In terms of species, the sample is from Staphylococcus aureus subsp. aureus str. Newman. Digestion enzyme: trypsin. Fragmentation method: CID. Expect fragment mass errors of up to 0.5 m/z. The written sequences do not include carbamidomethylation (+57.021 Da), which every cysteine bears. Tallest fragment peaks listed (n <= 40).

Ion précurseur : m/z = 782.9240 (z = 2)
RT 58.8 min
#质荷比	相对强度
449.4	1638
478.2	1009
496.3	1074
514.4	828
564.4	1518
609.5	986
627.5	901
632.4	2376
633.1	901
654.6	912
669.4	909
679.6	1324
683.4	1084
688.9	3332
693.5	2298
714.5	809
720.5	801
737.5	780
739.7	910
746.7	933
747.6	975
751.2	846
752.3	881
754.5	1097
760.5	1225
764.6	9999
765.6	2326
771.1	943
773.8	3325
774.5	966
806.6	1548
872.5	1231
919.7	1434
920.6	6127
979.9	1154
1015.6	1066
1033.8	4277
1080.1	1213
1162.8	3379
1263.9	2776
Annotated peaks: 449.4 [y4], 564.4 [y5 +D], 693.5 [y6 +E], 806.6 [y7 +I], 920.6 [y8 +N], 1033.8 [y9 +I], 1162.8 [y10 +E], 1263.9 [y11 +T], 632.4 [y11++], 688.9 [y12++ +L], 739.7 [y13++ +T], 872.5 [b8], 514.4 [b5-H2O], 627.5 [b6-H2O], 773.8 [parent-H2O++]
Interpretation: STLTEINIEDTK(+8)GK(+8), probability 99%
Modifications: a heavy SILAC label on K12 and a heavy SILAC label on K14
Chemical formula: C53[13C]12H113N13[15N]4O26
Theoretical neutral mass: 1563.8327 Da
Precursor mass error: +0.5 ppm
Share of listed intensity explained: 51%
Cleavages seen: 10 of 13
Organism: Staphylococcus aureus
Observed mass: 1563.833 Da